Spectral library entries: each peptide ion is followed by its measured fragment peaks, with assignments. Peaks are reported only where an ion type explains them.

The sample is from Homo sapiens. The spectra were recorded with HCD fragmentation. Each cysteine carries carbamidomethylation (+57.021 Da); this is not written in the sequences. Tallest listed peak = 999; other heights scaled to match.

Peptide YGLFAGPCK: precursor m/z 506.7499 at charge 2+
84.081 ... 79 = imm K-NH3
86.097 ... 999 = imm L/I
120.081 ... 204 = imm F
129.102 ... 112 = y1-H2O
130.087 ... 45 = y1-NH3
133.043 ... 27 = imm C(cam)
136.076 ... 809 = imm Y
143.118 ... 114 = internal GL-CO
147.113 ... 100 = y1
155.081 ... 24 = internal GP
171.113 ... 141 = internal GL
193.097 ... 73 = a2
221.092 ... 374 = b2
233.165 ... 73 = internal LF-CO
258.091 ... 50 = internal PC
261.159 ... 36 = internal LF
307.145 ... 46 = y2
315.112 ... 48 = internal GPC
334.176 ... 130 = b3
404.197 ... 176 = y3
461.218 ... 325 = y4
532.255 ... 379 = y5
679.322 ... 367 = y6
792.406 ... 96 = y7
849.428 ... 256 = y8
Probability correct: 0.99